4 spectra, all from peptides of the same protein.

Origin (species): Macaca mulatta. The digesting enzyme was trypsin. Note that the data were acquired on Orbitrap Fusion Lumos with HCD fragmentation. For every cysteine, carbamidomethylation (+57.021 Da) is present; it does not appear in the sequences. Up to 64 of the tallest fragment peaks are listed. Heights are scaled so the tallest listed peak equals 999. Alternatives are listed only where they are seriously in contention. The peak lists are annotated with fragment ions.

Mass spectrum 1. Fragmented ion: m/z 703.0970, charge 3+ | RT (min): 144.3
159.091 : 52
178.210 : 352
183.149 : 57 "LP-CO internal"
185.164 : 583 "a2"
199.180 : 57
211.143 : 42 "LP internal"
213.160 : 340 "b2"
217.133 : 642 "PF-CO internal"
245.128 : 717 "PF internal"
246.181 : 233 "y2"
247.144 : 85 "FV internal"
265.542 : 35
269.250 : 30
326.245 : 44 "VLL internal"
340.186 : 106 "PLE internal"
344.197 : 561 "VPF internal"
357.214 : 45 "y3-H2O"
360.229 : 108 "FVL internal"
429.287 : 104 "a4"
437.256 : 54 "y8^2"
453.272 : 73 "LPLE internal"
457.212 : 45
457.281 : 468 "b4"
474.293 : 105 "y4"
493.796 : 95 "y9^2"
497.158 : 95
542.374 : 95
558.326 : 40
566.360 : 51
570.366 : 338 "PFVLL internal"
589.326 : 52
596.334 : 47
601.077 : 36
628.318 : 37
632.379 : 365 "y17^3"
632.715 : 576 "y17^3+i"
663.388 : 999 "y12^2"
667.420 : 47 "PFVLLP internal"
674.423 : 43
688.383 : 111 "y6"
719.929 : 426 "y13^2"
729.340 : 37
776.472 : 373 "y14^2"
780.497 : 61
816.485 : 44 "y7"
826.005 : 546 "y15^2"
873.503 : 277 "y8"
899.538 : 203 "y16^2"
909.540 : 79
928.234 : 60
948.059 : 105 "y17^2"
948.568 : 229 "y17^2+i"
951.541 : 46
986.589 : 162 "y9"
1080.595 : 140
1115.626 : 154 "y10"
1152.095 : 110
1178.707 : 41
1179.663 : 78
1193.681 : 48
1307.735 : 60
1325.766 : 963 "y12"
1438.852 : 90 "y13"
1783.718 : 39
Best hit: IVPFVLLPLEIGKVDVEVK [high, 99%]

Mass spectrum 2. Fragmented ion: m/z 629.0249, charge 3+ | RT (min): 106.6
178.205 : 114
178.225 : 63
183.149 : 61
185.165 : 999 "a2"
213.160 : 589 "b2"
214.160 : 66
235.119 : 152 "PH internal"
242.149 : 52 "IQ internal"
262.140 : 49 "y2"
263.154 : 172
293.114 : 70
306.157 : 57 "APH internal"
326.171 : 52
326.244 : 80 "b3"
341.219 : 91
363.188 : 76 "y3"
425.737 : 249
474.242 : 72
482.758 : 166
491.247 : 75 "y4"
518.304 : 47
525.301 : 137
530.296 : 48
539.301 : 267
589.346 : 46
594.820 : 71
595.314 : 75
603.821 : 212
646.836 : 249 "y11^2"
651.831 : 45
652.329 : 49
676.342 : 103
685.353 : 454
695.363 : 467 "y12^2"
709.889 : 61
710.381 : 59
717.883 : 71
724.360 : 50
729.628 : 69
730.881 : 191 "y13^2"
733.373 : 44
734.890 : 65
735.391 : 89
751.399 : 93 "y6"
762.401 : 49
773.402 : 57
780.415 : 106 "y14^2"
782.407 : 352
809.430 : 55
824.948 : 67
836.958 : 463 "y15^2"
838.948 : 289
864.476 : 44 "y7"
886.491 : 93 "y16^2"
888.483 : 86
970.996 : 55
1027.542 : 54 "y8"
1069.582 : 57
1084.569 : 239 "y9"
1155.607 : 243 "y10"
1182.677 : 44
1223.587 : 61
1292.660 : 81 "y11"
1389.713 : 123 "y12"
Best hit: IVLVAPHAGYIFIQTDK [high, 99%]

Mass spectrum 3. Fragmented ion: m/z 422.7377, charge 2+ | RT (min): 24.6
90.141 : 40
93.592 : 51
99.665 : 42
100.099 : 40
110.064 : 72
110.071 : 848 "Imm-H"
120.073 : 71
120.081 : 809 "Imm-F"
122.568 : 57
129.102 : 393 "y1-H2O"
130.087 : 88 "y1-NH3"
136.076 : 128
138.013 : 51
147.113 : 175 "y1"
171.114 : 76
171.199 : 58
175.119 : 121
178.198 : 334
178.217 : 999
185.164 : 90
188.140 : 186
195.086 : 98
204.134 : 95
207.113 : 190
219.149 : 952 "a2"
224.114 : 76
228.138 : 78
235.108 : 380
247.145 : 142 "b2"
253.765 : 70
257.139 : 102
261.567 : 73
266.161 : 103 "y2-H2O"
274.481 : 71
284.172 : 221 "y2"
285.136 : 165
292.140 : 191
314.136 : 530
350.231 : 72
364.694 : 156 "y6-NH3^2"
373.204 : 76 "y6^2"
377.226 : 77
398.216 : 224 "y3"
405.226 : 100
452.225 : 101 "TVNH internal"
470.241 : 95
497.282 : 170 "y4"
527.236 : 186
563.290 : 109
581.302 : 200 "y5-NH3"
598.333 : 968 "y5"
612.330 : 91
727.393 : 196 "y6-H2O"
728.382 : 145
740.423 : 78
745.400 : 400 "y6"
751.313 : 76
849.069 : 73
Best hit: VFTVNHK [high, 99%]

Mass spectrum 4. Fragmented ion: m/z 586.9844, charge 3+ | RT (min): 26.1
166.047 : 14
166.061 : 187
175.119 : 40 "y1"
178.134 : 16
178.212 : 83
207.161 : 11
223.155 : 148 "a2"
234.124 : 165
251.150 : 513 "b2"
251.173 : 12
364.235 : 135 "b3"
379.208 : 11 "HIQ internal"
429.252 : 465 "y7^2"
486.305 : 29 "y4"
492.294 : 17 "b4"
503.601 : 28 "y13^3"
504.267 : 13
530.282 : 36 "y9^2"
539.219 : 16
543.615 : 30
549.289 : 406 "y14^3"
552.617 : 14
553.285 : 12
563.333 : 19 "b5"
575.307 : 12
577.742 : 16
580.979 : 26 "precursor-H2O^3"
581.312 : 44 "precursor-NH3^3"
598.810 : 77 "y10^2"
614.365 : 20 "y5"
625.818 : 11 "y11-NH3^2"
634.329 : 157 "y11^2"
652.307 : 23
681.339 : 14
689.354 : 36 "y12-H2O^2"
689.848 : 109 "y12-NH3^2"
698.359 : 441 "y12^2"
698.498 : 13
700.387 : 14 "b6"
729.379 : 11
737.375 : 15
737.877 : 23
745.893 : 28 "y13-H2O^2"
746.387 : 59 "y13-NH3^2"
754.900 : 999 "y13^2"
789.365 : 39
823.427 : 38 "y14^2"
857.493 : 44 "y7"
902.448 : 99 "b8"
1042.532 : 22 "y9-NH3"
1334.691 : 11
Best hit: IHIQAHSDSRQPLTR [high, 99%]

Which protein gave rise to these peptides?
Complement C3 (LOC714514, A0A5F7ZKP5).